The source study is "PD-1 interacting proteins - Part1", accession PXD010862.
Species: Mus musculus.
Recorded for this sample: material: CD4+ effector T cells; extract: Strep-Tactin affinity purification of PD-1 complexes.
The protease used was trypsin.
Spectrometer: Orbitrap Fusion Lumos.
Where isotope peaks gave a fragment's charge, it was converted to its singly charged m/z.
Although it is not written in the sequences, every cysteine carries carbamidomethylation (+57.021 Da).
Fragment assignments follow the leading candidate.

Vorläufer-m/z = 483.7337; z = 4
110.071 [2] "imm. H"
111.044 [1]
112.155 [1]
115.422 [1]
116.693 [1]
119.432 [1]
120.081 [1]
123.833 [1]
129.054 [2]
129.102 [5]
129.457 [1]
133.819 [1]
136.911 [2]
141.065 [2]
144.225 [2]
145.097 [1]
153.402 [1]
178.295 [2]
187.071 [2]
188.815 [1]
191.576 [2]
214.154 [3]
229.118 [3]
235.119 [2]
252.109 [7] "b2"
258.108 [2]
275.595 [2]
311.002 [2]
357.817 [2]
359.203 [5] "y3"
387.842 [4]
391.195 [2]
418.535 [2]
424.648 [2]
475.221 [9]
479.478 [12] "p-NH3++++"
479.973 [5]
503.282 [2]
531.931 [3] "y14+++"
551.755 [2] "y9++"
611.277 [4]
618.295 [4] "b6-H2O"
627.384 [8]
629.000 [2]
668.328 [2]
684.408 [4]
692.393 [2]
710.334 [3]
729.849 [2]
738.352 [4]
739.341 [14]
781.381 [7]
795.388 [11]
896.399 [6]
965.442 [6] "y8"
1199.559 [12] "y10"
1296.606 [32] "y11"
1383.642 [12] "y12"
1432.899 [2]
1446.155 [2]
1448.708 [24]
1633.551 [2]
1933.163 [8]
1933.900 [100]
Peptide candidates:
- NHSPLSPPHPNHEEPSR	near certain
Modifications: none
Chemical formula: C82H122N28O27
Precursor error: +1.2 ppm
Explained intensity: 26%
Bonds covered: 8 of 16
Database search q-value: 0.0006
Precursor neutral mass: 1930.906 Da